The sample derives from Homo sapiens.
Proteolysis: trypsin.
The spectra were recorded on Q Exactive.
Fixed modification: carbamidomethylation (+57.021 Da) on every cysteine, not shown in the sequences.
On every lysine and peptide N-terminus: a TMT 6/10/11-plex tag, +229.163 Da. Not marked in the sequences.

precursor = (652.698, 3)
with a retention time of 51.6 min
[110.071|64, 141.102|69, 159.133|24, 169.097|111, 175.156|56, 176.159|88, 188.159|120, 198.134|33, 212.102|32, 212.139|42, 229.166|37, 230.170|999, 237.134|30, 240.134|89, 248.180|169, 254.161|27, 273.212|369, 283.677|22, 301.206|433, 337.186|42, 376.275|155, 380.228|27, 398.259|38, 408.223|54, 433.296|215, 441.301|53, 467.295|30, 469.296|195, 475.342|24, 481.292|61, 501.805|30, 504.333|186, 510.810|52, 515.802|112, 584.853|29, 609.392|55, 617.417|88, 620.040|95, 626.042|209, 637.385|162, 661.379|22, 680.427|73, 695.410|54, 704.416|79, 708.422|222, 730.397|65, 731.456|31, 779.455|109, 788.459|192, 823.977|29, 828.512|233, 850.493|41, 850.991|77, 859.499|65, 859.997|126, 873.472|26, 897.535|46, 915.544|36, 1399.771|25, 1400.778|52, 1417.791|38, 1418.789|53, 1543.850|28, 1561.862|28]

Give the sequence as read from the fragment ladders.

The neutral mass is 1955.072 Da for the 3+ precursor at m/z 652.698.

Stepping through the y ions from the C-terminus, beginning from water plus a proton (19.018):
y1 376.275: +357.257 = K(+229.16)
y2 433.296: +57.021 = G
y3 504.333: +71.037 = A
y4 617.417: +113.084 = L/I
y5 731.456: +114.039 = N
y6 828.512: +97.056 = P
Subtracting the last y ion from MH+: 1127.57 = a stretch of undetermined residues

b fragments, read from the N-terminus, starting with one proton (1.007):
b1 301.206: +300.199 = A with the terminal +229.16
b2 398.259: +97.053 = P
b3 469.296: +71.037 = A
b5 637.385: +168.089 = a gap that fits A + P (order open)
b6 708.422: +71.037 = A

From b 708.422, y 828.512 and the neutral mass: 420.15 = a stretch of undetermined residues

Putting the steps together: APA[168.089 Da]A[420.15 Da]PNLAGK. This is not a full sequence. L stands for leucine or isoleucine, which have the same mass.

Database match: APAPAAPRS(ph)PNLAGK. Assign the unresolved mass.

PA weighs 168.090, for the gap of 168.089.
PRS(ph) weighs 420.152, for the gap of 420.15.
Total: 1955.076 Da calculated, 1955.072 Da from the precursor.

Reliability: 0.99
Fragment matches: 141.102 -> internal PA-CO, 169.097 -> internal PA, 212.102 -> internal PN, 230.170 -> intact tag, 240.134 -> internal APA, 254.161 -> internal PR, 273.212 -> a1, 301.206 -> b1, 337.186 -> internal PAPA, 376.275 -> y1, 398.259 -> b2, 408.223 -> internal PAPAA, 433.296 -> y2, 441.301 -> a3, 469.296 -> b3, 481.292 -> b8^2+, 504.333 -> y3, 515.802 -> b9-H3PO4^2+, 609.392 -> a5, 617.417 -> y4, 620.040 -> parent-H3PO4^3+, 637.385 -> b5, 680.427 -> a6, 695.410 -> y12-H3PO4^2+, 708.422 -> b6, 731.456 -> y5, 779.455 -> y14-H3PO4^2+, 828.512 -> y6, 897.535 -> y7-H3PO4